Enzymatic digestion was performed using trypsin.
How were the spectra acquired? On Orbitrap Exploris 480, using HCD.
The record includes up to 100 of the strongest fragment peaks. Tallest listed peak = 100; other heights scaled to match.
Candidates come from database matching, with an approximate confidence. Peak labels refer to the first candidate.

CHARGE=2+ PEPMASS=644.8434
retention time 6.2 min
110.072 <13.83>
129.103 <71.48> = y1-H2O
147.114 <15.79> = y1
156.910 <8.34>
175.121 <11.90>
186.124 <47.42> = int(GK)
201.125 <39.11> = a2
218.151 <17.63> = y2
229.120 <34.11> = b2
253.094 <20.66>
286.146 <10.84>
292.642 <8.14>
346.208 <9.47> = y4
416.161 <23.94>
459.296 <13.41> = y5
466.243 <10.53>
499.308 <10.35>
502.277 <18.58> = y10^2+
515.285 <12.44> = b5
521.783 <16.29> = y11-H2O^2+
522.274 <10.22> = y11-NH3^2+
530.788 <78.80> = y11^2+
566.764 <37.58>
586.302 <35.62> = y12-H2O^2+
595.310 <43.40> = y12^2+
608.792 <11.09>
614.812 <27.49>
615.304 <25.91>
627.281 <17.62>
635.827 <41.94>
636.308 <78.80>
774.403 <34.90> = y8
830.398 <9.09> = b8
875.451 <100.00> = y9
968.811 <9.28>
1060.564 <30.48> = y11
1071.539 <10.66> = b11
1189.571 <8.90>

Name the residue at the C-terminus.
Lysine (K).

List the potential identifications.
VEGKTEGELGAAK (99%)

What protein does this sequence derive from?
Uncharacterized protein (DEACI_2922, A0A8S0W948), residues 200 to 212.

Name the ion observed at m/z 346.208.
The ion y4 accounts for m/z 346.208: the last 4 residues (GAAK), charge 1+.

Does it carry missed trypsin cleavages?
1, located after K4.

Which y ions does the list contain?
y1, y2, y4, y5, y8, y9, y10, y11 and y12.